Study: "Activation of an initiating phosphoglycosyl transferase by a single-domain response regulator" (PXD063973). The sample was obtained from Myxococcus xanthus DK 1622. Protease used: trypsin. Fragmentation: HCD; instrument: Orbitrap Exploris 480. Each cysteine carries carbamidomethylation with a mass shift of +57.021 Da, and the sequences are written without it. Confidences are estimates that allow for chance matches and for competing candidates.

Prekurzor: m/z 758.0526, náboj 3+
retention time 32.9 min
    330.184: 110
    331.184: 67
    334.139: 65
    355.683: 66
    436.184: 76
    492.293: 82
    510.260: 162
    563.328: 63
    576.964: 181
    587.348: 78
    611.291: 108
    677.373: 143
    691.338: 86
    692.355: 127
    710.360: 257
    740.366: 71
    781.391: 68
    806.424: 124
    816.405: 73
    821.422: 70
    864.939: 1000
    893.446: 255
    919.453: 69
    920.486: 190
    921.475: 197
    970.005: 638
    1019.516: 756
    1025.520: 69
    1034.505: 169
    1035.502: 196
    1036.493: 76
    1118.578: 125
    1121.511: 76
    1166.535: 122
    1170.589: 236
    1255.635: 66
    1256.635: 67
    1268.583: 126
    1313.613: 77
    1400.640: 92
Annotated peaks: b3 334.139, y9(2+) 510.260, y5 587.348, int PAGFTH 611.291, y15(2+) 816.405, y16(2+) 864.939, y17(2+) 921.475, y18(2+) 970.005, y9 1019.516, y19-H2O(2+) 1025.520, y10 1118.578, y11 1255.635, y11+i 1256.635
Best candidate: GFEPLPAGFTHVPYGDLEAVR
Match confidence: probable
Also possible: none close
Mods: none; Molecular formula: C106H154N26O30; Calculated mass: 2271.1324 Da; Backbone bonds with an ion: 8 of 20; Protein: Acetylornithine aminotransferase (argD, P59318); Protein positions: 173-193; Precursor neutral mass: 2271.136 Da